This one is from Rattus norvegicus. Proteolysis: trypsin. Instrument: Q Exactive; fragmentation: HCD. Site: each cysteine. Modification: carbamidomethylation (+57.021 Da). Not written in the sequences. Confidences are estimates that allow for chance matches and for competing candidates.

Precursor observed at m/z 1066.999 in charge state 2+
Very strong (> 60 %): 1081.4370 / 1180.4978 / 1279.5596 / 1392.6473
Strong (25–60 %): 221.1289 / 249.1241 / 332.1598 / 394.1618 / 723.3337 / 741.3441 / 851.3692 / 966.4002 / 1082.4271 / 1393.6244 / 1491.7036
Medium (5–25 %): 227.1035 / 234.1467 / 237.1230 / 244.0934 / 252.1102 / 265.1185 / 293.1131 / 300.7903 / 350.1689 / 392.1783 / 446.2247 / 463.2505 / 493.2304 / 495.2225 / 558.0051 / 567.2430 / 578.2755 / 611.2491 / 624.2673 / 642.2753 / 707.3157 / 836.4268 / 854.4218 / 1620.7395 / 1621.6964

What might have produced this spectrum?
- TFTYEVIVVDDGSEDQTSK - 0.99

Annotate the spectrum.
1180.50 (y11); 1279.56 (y12); 1392.65 (y13); 1081.44 (y10); 723.33 (b6-H2O); 851.37 (y8); 1491.70 (y14); 332.16 (b3-H2O); 741.34 (b6); 221.13 (a2); 394.16 (internal TYE); 249.12 (b2); 966.40 (y9); 624.27 (b5-H2O); 463.25 (y4); 493.23 (internal TYEV); 854.42 (b7); 265.12 (internal TY); 237.12 (internal TY-CO); 578.28 (y5); 495.22 (b4-H2O); 642.28 (b5); 392.18 (internal YEV); 350.17 (b3); 293.11 (internal YE); 836.43 (b7-H2O); 446.22 (y4-NH3); 244.09 (internal DQ); 707.32 (y6); 1620.74 (y15); 234.15 (y2)

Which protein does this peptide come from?
Dolichyl-phosphate beta-glucosyltransferase (Alg5, A6JVD5), residues 100 to 118.

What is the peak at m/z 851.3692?
You are looking at y8 at m/z 851.3692, which corresponds to the last 8 residues (GSEDQTSK), charge 1+.